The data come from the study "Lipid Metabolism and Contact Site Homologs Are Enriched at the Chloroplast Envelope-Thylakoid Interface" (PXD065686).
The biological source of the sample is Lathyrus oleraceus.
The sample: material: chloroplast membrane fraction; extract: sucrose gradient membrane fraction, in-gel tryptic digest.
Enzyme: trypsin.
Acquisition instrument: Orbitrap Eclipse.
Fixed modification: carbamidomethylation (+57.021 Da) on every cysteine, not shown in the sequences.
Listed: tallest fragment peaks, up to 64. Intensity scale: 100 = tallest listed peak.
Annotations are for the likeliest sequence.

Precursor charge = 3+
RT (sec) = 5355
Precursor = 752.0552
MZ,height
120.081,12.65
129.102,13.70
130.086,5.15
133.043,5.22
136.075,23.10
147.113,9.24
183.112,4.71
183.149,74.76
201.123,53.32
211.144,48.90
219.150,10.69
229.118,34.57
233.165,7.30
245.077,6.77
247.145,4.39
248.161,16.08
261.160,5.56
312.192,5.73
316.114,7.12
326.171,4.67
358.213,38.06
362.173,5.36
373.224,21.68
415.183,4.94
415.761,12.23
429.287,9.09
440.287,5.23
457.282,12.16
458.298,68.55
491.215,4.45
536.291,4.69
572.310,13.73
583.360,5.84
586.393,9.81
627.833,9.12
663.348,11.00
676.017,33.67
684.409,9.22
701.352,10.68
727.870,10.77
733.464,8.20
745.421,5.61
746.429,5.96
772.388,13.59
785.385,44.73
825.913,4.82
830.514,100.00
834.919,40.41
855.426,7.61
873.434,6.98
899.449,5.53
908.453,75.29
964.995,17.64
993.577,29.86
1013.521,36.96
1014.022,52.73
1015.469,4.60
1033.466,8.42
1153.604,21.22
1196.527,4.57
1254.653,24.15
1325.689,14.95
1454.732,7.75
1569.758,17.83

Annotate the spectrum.
y_1 (147.11), y_2 (248.16), y_4 (458.30), y_5 (586.39), y_6 (733.46), y_7 (830.51), y_7++ (415.76), y_8 (993.58), y_9 (1153.60), y_10 (1254.65), y_10++ (627.83), y_11 (1325.69), y_11++ (663.35), y_12 (1454.73), y_12++ (727.87), y_13 (1569.76), y_13++ (785.39), y_14++ (834.92), y_15++ (908.45), y_16++ (965.00), y_17++ (1013.52), y_17+++ (676.02), b_2 (229.12), b_3 (326.17), y_1-H2O (129.10), y_1-NH3 (130.09), y_4-H2O (440.29), y_14-H2O++ (825.91), y_15-H2O++ (899.45), a_2 (201.12), internal-PL-CO (183.15), internal-PL (211.14), internal-FV-CO (219.15), internal-LF-CO (233.17), internal-DE (245.08), internal-FV (247.15), internal-LF (261.16), internal-PLT (312.19), internal-DEA (316.11), internal-PLF (358.21), internal-FVD (362.17), internal-PFK (373.22), internal-VDEA (415.18), internal-PLFV (457.28), internal-FVDE (491.22), internal-PLFVD (572.31), internal-PFKPL (583.36), internal-PFKPLT (684.41), internal-PLFVDE (701.35), immonium F (120.08), immonium C(cam) (133.04), immonium Y (136.08), y_17++ M+1 (1014.02)

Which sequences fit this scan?
VEPLFVDEATCYPFKPLTK (0.99)